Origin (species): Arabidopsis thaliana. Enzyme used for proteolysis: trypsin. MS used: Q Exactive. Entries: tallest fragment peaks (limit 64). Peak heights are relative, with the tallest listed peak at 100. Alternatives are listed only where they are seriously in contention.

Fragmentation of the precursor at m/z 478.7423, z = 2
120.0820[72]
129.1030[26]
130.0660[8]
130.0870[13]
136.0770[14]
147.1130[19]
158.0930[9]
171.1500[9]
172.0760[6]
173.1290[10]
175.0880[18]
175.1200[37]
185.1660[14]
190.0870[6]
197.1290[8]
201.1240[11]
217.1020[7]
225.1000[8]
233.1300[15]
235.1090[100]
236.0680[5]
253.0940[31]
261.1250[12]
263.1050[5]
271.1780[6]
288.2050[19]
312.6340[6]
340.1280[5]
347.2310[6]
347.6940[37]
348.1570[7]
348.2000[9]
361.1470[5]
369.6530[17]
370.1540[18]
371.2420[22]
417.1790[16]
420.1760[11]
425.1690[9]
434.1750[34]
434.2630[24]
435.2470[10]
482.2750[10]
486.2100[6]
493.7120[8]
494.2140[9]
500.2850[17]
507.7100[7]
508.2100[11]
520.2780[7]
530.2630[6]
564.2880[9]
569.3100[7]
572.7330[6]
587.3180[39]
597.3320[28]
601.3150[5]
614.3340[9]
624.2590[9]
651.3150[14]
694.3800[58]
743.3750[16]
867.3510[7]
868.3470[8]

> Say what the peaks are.
147.1130 -> y1, 347.2310 -> y3, 434.2630 -> y4, 597.3320 -> y5, 694.3800 -> y6, 347.6940 -> y6(2+), 263.1050 -> b2, 129.1030 -> y1-H2O, 130.0870 -> y1-NH3, 235.1090 -> a2, 348.1570 -> int PYS, 120.0820 -> immonium F, 136.0770 -> immonium Y

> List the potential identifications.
{"DFPYSSIK": "99%"}

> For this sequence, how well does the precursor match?
Using the theoretical m/z of 478.7398, one obtains an error of +5.2 ppm.

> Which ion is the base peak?
Identity of m/z 235.1090: a2 - the first 2 residues (DF), charge 1+, minus CO.

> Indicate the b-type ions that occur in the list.
b2.